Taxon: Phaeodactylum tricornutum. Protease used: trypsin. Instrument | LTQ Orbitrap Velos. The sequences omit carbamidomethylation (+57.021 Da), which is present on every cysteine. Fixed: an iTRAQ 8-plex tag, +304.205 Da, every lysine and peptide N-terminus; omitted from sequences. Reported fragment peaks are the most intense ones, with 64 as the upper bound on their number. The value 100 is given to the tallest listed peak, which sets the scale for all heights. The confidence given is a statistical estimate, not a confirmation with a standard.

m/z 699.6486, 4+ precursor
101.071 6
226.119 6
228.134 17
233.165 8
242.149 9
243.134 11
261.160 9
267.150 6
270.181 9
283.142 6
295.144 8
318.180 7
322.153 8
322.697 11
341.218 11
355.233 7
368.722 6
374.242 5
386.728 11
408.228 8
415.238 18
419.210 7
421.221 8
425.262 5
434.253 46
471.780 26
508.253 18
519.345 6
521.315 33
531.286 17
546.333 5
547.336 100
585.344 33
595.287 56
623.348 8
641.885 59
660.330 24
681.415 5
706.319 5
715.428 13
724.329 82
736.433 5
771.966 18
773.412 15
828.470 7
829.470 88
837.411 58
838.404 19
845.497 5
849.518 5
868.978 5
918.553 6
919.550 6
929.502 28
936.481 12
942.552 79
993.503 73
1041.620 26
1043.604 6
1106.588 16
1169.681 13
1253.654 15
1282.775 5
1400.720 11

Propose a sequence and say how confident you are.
{"EIPAGGLVQLLFFIGVLESSVM[Oxidation]R": "99%"}

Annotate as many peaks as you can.
322.153	y2
421.221	y3
508.253	y4
595.287	y5
724.329	y6
837.411	y7
419.210	y7^2
936.481	y8
993.503	y9
1106.588	y10
1253.654	y11
1400.720	y12
434.253	b1
547.336	b2
715.428	b4
829.470	b6
942.552	b7
1041.620	b8
1169.681	b9
1282.775	b10
531.286	y5-64
660.330	y6-64
706.319	y6-18
773.412	y7-64
929.502	y9-64
868.978	y15-18^2
519.345	a2
226.119	internal PAG
228.134	internal VQ
233.165	internal LF-28
242.149	internal QL
243.134	internal LE
261.160	internal LF
267.150	internal FF-28
270.181	internal GLV
283.142	internal PAGG
295.144	internal FF
318.180	internal FIG
341.218	internal LVQ
355.233	internal QLL
374.242	internal LLF
408.228	internal LFF
521.315	internal LLFF
101.071	imm Q

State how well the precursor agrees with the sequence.
m/z calculated: 699.6475. Resulting error: +1.5 ppm.

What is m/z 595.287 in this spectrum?
m/z 595.287 is assigned as y5, that is, the last 5 residues (SSVMR), charge 1+.